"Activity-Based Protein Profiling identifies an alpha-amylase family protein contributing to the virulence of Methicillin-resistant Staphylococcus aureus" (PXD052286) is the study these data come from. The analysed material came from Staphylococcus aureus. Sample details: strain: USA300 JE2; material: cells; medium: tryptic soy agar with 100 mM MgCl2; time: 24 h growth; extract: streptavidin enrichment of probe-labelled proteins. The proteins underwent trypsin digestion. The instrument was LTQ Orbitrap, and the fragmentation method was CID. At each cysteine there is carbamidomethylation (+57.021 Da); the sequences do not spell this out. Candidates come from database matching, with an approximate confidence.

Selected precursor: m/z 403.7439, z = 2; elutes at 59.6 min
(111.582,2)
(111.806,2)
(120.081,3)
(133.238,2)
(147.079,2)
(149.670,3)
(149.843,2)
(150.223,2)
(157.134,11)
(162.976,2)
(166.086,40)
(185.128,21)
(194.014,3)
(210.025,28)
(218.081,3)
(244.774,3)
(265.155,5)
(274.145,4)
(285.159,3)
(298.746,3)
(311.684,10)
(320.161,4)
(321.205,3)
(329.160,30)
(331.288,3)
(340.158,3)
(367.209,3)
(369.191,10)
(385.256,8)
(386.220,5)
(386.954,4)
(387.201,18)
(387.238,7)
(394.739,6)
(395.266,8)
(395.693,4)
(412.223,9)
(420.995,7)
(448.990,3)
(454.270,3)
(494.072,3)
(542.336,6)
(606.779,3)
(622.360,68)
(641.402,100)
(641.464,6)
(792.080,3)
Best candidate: AIPIFVF 0.90
Modifications: none
Formula: C43H63N7O8
Monoisotopic mass: 805.4738 Da
Error: -0.7 ppm
Explained intensity: 58%
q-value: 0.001
Observed mass: 805.473 Da
Specificity: one end was not made by the enzyme
Peak annotations: 166.09 = y1, 265.16 = y2, 412.22 = y3, 622.36 = y5, 185.13 = b2, 395.27 = b4, 542.34 = b5, 641.40 = b6, 157.13 = a2, 394.74 = parent-H2O 2+, 120.08 = imm F